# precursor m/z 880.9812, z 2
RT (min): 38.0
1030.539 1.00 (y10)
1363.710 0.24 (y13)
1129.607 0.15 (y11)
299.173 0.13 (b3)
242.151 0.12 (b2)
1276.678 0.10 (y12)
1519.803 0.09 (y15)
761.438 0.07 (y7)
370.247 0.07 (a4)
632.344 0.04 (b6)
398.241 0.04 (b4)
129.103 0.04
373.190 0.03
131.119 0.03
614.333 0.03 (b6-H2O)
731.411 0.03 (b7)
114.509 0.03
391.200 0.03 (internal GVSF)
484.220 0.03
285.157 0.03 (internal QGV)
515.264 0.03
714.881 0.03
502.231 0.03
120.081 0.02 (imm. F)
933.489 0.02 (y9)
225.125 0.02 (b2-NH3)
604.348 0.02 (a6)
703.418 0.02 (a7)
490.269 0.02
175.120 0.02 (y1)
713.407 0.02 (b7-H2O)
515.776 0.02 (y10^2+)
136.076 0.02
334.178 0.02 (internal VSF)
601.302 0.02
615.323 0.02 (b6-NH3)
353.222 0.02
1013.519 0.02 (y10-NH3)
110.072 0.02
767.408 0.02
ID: LQGVSFVPGDMAVTLAR
Chance of being right: 99%
Mods: none
Bond coverage: 9 of 16
From protein: Peptidase, M24 family (DVU_1000, Q72DC9)
Species: Nitratidesulfovibrio vulgaris
Measured neutral mass: 1759.948 Da
Residues whose order the peaks leave open: L1-Q2, G9-D10, M11-A16

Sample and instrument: The study covers Nitratidesulfovibrio vulgaris str. Hildenborough and Methanococcus maripaludis S2. Conditions of this sample: material: whole cells; medium: CCMA medium, anaerobic, 37 °C; time: stationary phase. Proteolytic enzyme: trypsin. Mass spectrometer Orbitrap Exploris 480, fragmentation HCD.